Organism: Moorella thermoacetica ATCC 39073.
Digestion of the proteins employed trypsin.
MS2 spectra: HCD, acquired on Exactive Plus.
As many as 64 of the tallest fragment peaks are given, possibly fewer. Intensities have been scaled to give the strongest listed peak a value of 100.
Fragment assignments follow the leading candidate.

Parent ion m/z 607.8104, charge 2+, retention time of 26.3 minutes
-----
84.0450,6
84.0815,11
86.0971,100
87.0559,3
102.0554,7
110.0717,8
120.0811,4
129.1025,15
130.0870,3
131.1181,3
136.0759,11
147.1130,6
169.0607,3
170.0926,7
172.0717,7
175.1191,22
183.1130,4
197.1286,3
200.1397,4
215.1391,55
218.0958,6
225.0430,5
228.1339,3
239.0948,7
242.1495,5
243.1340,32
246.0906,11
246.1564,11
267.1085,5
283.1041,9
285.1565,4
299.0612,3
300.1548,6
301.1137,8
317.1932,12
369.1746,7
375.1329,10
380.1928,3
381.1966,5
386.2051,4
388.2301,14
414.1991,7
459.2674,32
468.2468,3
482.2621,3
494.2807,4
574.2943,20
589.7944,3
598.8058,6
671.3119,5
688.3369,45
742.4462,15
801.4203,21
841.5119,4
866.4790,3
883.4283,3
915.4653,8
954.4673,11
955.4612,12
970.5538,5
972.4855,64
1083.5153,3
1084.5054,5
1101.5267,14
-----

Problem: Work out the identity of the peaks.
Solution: y1 +R = 175.1191, y2 +A = 246.1564, y3 +A = 317.1932, y4 +A = 388.2301, y5 +A = 459.2674, y6 +D = 574.2943, y7 +N = 688.3369, y8 +L = 801.4203, y9 +N = 915.4653, y10 +G = 972.4855, y11 +E = 1101.5267, b2 +IE = 243.1340, b3 +G = 300.1548, b4 +N = 414.1991, y7-NH3 = 671.3119, y10-H2O = 954.4673, y10-NH3 = 955.4612, y11-H2O = 1083.5153, y11-NH3 = 1084.5054, a2 = 215.1391, a4 = 386.2051, parent-H2O++ = 598.8058, GN internal = 172.0717, NL-CO internal = 200.1397, NL internal = 228.1339, EGN-H2O internal = 283.1041, GNL internal = 285.1565, EGN internal = 301.1137, imm(E-H2O) = 84.0450, imm(L/I) = 86.0971, imm(N) = 87.0559, imm(E) = 102.0554

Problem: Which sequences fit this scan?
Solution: IEGNLNDAAAAR (very high)